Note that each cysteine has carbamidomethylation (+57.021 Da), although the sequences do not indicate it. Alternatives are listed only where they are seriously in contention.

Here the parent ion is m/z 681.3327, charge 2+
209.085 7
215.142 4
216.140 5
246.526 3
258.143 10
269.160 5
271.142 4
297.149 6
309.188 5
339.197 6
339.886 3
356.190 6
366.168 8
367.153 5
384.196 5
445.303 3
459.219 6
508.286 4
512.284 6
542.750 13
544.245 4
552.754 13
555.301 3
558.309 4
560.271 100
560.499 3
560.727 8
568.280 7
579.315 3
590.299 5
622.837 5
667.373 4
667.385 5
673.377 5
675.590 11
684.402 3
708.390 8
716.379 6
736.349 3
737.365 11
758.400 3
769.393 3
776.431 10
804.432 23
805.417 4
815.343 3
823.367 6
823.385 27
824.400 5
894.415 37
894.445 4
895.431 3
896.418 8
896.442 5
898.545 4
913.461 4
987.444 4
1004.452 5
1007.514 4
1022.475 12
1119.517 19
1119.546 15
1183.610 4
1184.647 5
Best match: ELPQASGLLHHC (prob. 0.99)
Error: -3.6 ppm; Backbone bonds with an ion: 6 of 11; Taxon: Homo sapiens; Neutral mass: 1360.651 Da; Peptide ends: one end was not made by the enzyme
Peak annotations: a2 = 215.142, int SGL = 258.143, y10(2+) = 560.271, y6 = 736.349, y7 = 823.385, y8 = 894.415, y9-18 = 1004.452, y9 = 1022.475, y10 = 1119.517, b11 = 1183.610

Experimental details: Organism(s): Homo sapiens. The sample: material: esophagogastric junction tissue. The enzyme used for digestion was trypsin. The instrument used was autoflex.